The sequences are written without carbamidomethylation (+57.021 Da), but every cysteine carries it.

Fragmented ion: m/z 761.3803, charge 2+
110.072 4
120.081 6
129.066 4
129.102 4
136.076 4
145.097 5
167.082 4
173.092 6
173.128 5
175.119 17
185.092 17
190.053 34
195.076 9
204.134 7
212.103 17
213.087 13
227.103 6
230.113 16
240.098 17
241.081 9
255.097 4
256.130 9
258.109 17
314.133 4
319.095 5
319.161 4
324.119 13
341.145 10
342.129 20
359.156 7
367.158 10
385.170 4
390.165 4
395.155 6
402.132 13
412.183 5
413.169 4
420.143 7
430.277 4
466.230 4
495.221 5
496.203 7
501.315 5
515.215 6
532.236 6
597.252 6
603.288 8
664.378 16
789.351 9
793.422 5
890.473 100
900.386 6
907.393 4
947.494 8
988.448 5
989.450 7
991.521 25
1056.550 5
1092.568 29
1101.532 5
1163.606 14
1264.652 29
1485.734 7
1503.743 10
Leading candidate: QETATTPEYAALAR [99%]
PTMs: none | Chemical formula: C65H104N18O24 | Calculated mass: 1520.7471 Da | Error: -0.7 ppm | Backbone bonds with an ion: 10 of 13 | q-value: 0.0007 | Measured neutral mass: 1520.746 Da | Stretches of unproven order: Q1-E2, A11-A13
Assignments: 136.076 imm(Y); 145.097 int TA-CO; 173.092 int TA; 175.119 y1; 227.103 int PE; 230.113 a2; 240.098 b2-H2O; 241.081 b2-NH3; 258.109 b2; 341.145 b3-H2O; 342.129 b3-NH3; 359.156 b3; 390.165 int PEY; 412.183 b4-H2O; 413.169 b4-NH3; 430.277 y4; 501.315 y5; 664.378 y6; 793.422 y7; 890.473 y8; 991.521 y9; 1092.568 y10; 1163.606 y11; 1264.652 y12

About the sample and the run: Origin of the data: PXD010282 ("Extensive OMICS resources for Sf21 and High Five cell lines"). The study covers Spodoptera frugiperda and Trichoplusia ni. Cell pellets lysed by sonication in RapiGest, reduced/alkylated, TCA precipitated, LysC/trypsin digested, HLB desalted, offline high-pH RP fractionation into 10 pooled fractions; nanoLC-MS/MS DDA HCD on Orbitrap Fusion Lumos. Recorded for this sample: strain: Sf21; material: cells; extract: tryptic peptides, high pH reversed-phase prefractionated; method: MaxQuant Andromeda peak list, HCD FTMS. The enzyme used for digestion was trypsin. Note that fragments of known charge are reported as if singly charged.